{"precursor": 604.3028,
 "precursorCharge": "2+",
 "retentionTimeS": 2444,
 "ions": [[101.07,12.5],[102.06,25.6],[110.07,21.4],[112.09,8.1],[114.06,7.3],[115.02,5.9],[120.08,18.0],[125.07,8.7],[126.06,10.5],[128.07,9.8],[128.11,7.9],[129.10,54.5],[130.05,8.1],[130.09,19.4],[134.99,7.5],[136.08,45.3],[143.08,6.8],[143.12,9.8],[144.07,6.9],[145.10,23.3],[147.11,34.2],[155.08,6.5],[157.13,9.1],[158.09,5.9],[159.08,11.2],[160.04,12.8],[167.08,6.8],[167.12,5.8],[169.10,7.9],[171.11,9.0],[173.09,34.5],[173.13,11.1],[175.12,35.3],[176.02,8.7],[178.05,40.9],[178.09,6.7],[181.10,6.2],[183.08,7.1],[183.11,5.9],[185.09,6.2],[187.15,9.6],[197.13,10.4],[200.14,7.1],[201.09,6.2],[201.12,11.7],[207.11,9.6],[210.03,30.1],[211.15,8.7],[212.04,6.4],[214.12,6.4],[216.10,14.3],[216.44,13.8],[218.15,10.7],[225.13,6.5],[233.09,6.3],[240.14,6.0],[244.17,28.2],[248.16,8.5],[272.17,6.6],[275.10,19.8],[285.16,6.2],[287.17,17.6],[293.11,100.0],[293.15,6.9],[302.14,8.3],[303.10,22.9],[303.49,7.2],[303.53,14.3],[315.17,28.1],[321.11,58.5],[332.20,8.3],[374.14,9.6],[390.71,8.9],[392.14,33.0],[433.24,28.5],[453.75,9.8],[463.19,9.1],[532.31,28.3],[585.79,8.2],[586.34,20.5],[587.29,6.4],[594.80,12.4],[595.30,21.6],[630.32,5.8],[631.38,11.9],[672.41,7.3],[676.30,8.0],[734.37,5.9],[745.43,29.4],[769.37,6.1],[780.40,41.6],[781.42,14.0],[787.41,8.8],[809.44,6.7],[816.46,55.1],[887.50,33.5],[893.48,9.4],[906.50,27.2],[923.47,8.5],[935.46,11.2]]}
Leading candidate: (+42.01)-DYAANVVTNAK, probability 75%; else something else, probability 25%
Matched peaks: {"129.10": "y1-H2O", "130.05": "a1", "130.09": "y1-NH3", "136.08": "Y immonium", "147.11": "y1", "200.14": "y2-H2O", "201.12": "y2-NH3", "218.15": "y2", "285.16": "internal ANV", "293.11": "a2", "303.10": "b2-H2O", "315.17": "y3-NH3", "321.11": "b2", "332.20": "y3", "374.14": "b3-H2O", "392.14": "b3", "433.24": "y4", "463.19": "b4", "532.31": "y5", "595.30": "parent-H2O++", "631.38": "y6", "676.30": "b6", "745.43": "y7", "816.46": "y8", "887.50": "y9"}

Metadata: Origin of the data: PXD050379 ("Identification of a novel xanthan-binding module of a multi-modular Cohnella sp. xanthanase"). The sample material stems from Cohnella sp. Recorded for this sample: strain: 56 VKM B-36720; genome: JAZDQE000000000; material: culture supernatant (secretome); extract: in-gel tryptic digest. The peptides come from proteins digested with trypsin. Instrument = Q Exactive HF; fragmentation = HCD.